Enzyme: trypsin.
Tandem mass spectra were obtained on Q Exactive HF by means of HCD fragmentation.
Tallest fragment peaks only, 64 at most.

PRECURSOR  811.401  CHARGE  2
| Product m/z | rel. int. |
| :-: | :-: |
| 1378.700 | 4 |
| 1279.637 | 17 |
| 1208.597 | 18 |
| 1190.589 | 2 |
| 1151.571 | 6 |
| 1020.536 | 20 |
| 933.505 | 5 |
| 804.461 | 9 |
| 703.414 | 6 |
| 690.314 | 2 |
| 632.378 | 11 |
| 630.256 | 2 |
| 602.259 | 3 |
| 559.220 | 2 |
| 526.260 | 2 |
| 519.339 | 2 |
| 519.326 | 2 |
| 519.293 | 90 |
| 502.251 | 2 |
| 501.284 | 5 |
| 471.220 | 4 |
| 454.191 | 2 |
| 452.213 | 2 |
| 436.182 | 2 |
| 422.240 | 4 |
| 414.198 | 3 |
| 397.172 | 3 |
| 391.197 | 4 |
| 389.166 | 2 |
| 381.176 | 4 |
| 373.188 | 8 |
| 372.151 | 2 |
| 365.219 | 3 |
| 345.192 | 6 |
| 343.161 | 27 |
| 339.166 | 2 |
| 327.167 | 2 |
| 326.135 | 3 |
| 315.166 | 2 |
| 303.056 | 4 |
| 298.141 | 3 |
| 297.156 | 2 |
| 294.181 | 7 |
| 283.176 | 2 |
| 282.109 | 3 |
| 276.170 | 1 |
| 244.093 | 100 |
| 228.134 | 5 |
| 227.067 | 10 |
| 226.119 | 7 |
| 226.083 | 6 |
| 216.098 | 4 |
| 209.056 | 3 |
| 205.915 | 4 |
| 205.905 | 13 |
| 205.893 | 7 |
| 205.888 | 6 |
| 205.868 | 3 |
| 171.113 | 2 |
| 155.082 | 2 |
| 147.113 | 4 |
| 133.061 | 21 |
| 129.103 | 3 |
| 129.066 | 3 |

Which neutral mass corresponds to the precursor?
Mass (neutral) 1620.787 Da, computed as (m/z − 1.00728) × 2.

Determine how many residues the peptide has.
The peptide is 16 residues long.

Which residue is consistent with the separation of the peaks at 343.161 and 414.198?
The step is 71.037; alanine (A) has residue mass 71.037 and matches it.

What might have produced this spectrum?
DQVAGMSETALPGAFK (confidence 99%)

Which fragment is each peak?
  147.113 y1
  294.181 y2
  365.219 y3
  422.240 y4
  519.293 y5
  632.378 y6
  703.414 y7
  804.461 y8
  933.505 y9
  1020.536 y10
  1151.571 y11
  1208.597 y12
  1279.637 y13
  1378.700 y14
  244.093 b2
  343.161 b3
  414.198 b4
  471.220 b5
  602.259 b6
  129.103 y1-H2O
  276.170 y2-H2O
  1190.589 y12-H2O
  226.083 b2-H2O
  227.067 b2-NH3
  326.135 b3-NH3
  397.172 b4-NH3
  454.191 b5-NH3
  216.098 a2
  315.166 a3
  129.066 int AG
  155.082 int PG
  171.113 int VA
  226.119 int PGA
  228.134 int QV
  373.188 int PGAF
  389.166 int SETA

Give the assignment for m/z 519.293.
For m/z 519.293, the assignment is y5: the last 5 residues (PGAFK), charge 1+.

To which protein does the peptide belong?
Myosin-9 (MYH9, P35579), residues 622 to 637.

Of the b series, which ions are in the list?
b2, b3, b4, b5 and b6.

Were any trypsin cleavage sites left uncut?
Zero missed sites.